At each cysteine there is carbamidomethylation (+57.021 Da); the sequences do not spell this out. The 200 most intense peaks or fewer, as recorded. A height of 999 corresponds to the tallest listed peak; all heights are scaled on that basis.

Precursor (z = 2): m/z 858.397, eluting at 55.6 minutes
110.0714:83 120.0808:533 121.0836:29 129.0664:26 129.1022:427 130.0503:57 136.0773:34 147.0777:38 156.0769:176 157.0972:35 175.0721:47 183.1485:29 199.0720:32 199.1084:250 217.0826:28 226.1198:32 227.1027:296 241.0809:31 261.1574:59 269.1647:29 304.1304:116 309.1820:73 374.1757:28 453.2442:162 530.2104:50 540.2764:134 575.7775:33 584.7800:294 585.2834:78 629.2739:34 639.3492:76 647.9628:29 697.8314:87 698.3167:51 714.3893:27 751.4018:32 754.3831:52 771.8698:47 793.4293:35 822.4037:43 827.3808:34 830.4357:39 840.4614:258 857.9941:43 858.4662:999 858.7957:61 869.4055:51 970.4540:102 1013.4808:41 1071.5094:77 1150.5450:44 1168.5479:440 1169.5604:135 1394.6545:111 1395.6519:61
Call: SSFPEPTTDDVSPSLH
Certainty: 99%
PTMs: none; Chemical formula: C74H110N18O29; Intensity explained: 59%; Bonds covered: 12 of 15; From protein: Microtubule-associated protein 1B (MAP1B, P46821); Stretches of unproven order: P4-E5, P13-S14
Assigned peaks:
| m/z | ion |
|---|---|
| 120.0808 | imm(F) |
| 1168.5479 | y11 |
| 227.1027 | internal-PE |
| 584.7800 | y11++ |
| 199.1084 | internal-PT |
| 156.0769 | y1 |
| 453.2442 | y4 |
| 1169.5604 | y11 M+1 |
| 540.2764 | y5 |
| 304.1304 | b3-H2O |
| 1394.6545 | y13 |
| 970.4540 | y9 |
| 697.8314 | y13++ |
| 110.0714 | imm(H) |
| 585.2834 | y11++ M+1 |
| 1071.5094 | y10 |
| 639.3492 | y6 |
| 1395.6519 | y13 M+1 |
| 754.3831 | y7 |
| 869.4055 | y8 |
| 530.2104 | internal-PTTDD |
| 175.0721 | b2 |
| 1150.5450 | y11-H2O |
| 147.0777 | a2 |
| 575.7775 | y11-H2O++ |
| 199.0720 | internal-TD-H2O |
| 121.0836 | imm(F) M+1 |
| 269.1647 | y2 |
| 374.1757 | internal-FPE |
| 217.0826 | internal-TD |

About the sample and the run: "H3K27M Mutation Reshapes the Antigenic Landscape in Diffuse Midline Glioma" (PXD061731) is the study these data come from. In terms of species, the sample is from Homo sapiens. The sample: strain: BT245; material: cells; genotype: H3K27M knockout (mutant H3F3A allele disrupted); health: diffuse midline glioma, H3K27-altered; treatment: untreated; medium: tumour stem medium; extract: HLA class I immunoprecipitation (W6/32). No protease was used to prepare these peptides. Precursors were fragmented using HCD; instrument: Orbitrap Exploris 480.